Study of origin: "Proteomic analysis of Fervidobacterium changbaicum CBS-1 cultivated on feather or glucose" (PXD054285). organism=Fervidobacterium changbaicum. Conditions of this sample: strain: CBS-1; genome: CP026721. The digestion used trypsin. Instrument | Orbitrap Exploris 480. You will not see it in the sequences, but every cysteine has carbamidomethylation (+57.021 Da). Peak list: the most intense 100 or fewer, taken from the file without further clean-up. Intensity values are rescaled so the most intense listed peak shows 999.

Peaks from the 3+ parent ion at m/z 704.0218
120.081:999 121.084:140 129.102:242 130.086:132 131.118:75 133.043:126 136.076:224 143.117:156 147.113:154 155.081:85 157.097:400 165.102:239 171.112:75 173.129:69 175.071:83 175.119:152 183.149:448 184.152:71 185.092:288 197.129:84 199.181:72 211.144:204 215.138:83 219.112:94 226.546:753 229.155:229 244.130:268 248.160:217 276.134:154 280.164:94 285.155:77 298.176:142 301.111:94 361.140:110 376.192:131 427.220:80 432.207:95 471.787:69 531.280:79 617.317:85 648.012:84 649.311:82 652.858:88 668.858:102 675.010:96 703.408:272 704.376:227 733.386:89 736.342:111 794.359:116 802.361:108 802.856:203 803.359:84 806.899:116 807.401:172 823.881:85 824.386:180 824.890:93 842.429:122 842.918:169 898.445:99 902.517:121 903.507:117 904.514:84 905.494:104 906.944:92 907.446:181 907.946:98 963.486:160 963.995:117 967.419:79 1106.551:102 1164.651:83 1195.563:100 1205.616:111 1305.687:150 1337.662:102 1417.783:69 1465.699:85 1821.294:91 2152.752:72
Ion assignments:
120.081: immonium F
121.084: immonium F M+1
129.102: y1-H2O
130.086: y1-NH3
136.076: immonium Y
147.113: y1
157.097: a2
185.092: b2
248.160: y2
280.164: b3-H2O
298.176: b3
427.220: b4
668.858: y11 2+
675.010: y17 3+
806.899: y13 2+
807.401: y13 2+ M+1
842.429: y14 2+
898.445: b9-H2O
902.517: y7
906.944: y15 2+
907.446: y15 2+ M+1
907.946: y15 2+ M+2
963.486: y16 2+
963.995: y16 2+ M+1
Assignment: SPLEAFEAAYEHEKFITK (prob. 0.90)
PTMs: none
Molecular formula: C98H144N22O30
Calculated mass: 2109.0419 Da
Mass error: +0.8 ppm
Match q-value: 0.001
Taxon: Fervidobacterium changbaicum